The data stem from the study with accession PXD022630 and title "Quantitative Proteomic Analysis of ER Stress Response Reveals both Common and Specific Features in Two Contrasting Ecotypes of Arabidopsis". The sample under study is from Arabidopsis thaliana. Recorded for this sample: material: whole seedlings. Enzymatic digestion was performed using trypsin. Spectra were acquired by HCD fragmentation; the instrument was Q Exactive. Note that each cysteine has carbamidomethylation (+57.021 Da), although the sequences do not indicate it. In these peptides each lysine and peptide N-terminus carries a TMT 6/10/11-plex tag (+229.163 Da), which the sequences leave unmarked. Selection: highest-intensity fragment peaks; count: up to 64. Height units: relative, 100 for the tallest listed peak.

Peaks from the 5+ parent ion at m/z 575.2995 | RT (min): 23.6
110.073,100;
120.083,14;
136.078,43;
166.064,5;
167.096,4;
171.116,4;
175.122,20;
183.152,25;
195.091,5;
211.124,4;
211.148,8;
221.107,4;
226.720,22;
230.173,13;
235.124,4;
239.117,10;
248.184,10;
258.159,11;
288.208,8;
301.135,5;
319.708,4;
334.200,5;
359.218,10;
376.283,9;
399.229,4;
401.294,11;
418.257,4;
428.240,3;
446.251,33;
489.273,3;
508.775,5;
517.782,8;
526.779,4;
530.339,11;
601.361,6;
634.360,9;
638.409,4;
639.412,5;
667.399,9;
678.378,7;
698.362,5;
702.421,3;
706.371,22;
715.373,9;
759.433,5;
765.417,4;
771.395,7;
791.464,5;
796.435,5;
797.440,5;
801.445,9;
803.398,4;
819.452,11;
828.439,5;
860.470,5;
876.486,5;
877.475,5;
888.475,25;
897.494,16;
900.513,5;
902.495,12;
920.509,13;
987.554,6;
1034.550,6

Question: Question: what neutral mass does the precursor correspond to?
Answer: In daltons, 2871.461, from (m/z − 1.00728) × 5.

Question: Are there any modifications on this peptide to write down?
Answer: Yes. Reportable: oxidation on M12.

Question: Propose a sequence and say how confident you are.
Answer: ESPYLTHPIFNM(ox)YHTEHELLR (confident)

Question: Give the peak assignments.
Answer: 110.073 (imm(H)) | 120.083 (imm(F)) | 136.078 (imm(Y)) | 175.122 (y1) | 183.152 (PI-CO internal) | 211.124 (TH-CO internal) | 211.148 (PI internal) | 221.107 (TH-H2O internal) | 230.173 (intact tag) | 235.124 (HP internal) | 239.117 (TH internal) | 288.208 (y2) | 301.135 (YH internal) | 334.200 (y5++) | 359.218 (b1) | 401.294 (y3) | 418.257 (a2) | 428.240 (b2-H2O) | 446.251 (b2) | 508.775 (y8-H2O++) | 517.782 (y8++) | 530.339 (y4) | 634.360 (b9++) | 667.399 (y5) | 678.378 (a4) | 706.371 (b4) | 771.395 (y12-CH4SO++) | 791.464 (a5) | 796.435 (y6) | 801.445 (b5-H2O) | 803.398 (y12++) | 819.452 (b5) | 897.494 (y7) | 902.495 (b6-H2O) | 920.509 (b6) | 1034.550 (y8)

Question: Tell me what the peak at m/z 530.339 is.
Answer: The ion at m/z 530.339 is y4, corresponding to the last 4 residues (ELLR), charge 1+.

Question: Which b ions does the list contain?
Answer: b1, b2, b4, b5, b6 and b9.